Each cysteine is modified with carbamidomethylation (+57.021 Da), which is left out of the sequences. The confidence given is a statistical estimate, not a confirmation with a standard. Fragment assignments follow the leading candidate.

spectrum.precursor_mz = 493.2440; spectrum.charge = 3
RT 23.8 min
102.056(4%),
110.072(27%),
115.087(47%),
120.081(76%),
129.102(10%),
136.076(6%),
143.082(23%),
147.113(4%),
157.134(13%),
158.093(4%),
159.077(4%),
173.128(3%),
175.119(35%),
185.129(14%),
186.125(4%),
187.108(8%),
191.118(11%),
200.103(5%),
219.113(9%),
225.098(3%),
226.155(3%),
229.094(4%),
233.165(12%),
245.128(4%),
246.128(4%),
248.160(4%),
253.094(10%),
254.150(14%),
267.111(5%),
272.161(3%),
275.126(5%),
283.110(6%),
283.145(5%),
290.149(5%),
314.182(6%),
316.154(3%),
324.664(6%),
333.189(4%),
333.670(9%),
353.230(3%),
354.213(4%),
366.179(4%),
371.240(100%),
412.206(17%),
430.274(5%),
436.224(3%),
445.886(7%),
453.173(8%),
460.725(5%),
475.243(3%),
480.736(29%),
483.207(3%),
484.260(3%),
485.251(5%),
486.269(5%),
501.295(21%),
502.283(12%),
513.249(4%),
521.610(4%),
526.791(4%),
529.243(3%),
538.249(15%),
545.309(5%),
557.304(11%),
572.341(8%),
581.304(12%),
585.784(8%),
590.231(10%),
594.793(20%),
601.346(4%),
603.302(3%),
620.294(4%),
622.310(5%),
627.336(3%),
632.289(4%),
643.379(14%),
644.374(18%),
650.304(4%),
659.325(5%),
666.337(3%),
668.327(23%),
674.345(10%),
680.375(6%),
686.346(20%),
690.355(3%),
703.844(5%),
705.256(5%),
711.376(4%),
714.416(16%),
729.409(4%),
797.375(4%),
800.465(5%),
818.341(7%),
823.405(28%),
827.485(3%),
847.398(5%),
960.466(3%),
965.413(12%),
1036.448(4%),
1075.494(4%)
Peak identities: 175.119 = y1 +R, 371.240 = y3 +PV, 186.125 = y3²⁺, 486.269 = y4 +D, 557.304 = y5 +A, 686.346 = y6 +E, 823.405 = y7 +H, 412.206 = y7²⁺, 960.466 = y8 +H, 480.736 = y8²⁺, 1075.494 = y9 +D, 538.249 = y9²⁺, 594.793 = y10²⁺ +L, 668.327 = y11²⁺ +F, 445.886 = y11³⁺, 703.844 = y12²⁺ +A, 143.082 = b2 +AA, 290.149 = b3 +F, 158.093 = y1-NH3, 353.230 = y3-H2O, 354.213 = y3-NH3, 529.243 = y9-H2O²⁺, 585.784 = y10-H2O²⁺, 659.325 = y11-H2O²⁺, 115.087 = a2, 191.118 = int(AF-CO), 219.113 = int(AF), 225.098 = int(DH-CO), 253.094 = int(DH), 267.111 = int(HE), 275.126 = int(HH), 366.179 = int(LDH), 453.173 = int(HEAD), 513.249 = int(FLDH), 102.056 = imm. E, 110.072 = imm. H, 120.081 = imm. F
Ranking: {"AAFLDHHEADPVR": "very strong, 99%"}
PTMs: none
Formula: C65H96N20O20
Precursor error: -0.5 ppm
Share of listed intensity explained: 59%
Bond coverage: 11 of 12
Source protein: Acetyltransferase (FRAAL2171, Q0RNR6)
Protein positions: 22-34
Species: Frankia alni
Observed mass: 1476.710 Da
Residues the ladder does not order: P11-V12
Likely co-fragmented peptide: GTLAAAPGVTK (2+, m/z 493.29): 147.113 = y1, 159.077 = b2, 248.160 = y2, 272.161 = b3, 572.341 = y6, 643.379 = y7, 714.416 = y8

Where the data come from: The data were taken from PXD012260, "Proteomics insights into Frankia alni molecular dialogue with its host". Sample: Frankia alni ACN14a. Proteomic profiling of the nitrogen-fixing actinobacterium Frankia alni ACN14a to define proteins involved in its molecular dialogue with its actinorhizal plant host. Experimental condition: strain: ACN14a. Digestion of the proteins employed trypsin. Instrument for these spectra: Q Exactive.